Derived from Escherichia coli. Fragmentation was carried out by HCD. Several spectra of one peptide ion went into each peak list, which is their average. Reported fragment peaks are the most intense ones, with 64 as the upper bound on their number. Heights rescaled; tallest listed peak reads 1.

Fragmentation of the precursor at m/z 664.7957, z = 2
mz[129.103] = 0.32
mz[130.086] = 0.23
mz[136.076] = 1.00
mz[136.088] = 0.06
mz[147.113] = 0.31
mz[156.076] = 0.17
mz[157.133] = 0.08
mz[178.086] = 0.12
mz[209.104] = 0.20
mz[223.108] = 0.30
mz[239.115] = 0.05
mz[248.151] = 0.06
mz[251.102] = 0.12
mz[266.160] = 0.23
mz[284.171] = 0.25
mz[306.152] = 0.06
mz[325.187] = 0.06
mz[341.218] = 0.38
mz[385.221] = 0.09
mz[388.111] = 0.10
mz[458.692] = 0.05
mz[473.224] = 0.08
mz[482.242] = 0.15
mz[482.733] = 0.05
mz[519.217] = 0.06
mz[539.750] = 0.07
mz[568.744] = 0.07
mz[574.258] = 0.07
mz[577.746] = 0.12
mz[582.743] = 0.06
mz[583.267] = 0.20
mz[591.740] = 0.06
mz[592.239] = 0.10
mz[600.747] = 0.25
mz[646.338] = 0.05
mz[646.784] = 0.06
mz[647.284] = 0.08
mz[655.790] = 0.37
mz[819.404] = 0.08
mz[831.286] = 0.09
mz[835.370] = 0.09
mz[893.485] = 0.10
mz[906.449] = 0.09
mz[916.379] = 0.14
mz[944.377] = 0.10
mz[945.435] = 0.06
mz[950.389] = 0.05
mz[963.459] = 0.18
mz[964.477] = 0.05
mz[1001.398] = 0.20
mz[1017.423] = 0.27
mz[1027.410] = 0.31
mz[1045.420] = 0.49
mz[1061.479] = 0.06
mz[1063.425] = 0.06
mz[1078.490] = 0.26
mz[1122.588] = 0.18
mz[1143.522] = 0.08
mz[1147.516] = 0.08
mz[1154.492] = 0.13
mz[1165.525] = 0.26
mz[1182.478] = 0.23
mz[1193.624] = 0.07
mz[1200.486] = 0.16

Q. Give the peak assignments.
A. 147.11 is y1 | 284.17 is y2 | 385.22 is y3 | 1078.49 is y10 | 539.75 is y10++ | 1165.53 is y11 | 583.27 is y11++ | 251.10 is b2 | 388.11 is b3 | 831.29 is b8 | 944.38 is b9 | 1045.42 is b10 | 1182.48 is b11 | 591.74 is b11++ | 129.10 is y1-H2O | 130.09 is y1-NH3 | 266.16 is y2-H2O | 1147.52 is y11-H2O | 574.26 is y11-H2O++ | 1027.41 is b10-H2O | 582.74 is b11-H2O++ | 223.11 is a2 | 916.38 is a9 | 1017.42 is a10 | 1154.49 is a11 | 655.79 is parent-H2O++ | 239.12 is TH internal | 136.08 is imm(Y)

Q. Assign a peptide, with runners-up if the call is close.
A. YSDGSANNLTHK with a sodium ion in place of a proton (+21.982 Da) (unlocalised) 99%

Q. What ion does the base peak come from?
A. The peak at m/z 136.076 is imm(Y): the immonium ion of tyrosine.

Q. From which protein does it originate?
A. Ribonucleoside-diphosphate reductase 1 subunit alpha (nrdA, P00452), residues 531 to 542.

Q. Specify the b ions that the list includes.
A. b2, b3, b8, b9, b10 and b11.

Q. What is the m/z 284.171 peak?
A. It is y2 at m/z 284.171: the last 2 residues (HK), charge 1+.